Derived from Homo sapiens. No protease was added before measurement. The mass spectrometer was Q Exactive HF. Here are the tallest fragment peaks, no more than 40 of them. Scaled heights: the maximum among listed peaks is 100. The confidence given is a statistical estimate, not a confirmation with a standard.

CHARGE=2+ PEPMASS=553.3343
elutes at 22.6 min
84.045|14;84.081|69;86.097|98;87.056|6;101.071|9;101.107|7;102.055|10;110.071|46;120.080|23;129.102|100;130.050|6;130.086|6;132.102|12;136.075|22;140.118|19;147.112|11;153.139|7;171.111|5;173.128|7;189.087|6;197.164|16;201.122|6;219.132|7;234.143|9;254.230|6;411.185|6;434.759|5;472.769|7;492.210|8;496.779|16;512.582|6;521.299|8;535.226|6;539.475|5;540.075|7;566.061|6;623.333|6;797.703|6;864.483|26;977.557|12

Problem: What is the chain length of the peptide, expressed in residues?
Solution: The peptide has 9 residues.

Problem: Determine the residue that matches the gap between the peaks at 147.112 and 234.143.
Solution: Difference 87.031, in line with serine (S) (residue mass 87.032).

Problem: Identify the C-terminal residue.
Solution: Lysine, i.e. K.

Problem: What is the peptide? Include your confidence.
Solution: KIIQEFLSK, very strong

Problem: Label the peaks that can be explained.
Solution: Imm-E-H2O at 84.05 | Imm-K-NH3 at 84.08 | Imm-L/I at 86.10 | Imm-Q at 101.07 | a1+ at 101.11 | Imm-E at 102.06 | Imm-F at 120.08 | y1-H2O+ at 129.10 | y1-NH3+ at 130.09 | y1+ at 147.11 | y2+ at 234.14 | y5+ at 623.33 | y7+ at 864.48 | y8+ at 977.56

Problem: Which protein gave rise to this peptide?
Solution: DNA mismatch repair protein Msh2 (MSH2, P43246), residues 882 to 890.

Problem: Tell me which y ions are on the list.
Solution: y1, y2, y5, y7 and y8.

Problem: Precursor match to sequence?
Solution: m/z (calc) = 553.3344; error = -0.2 ppm.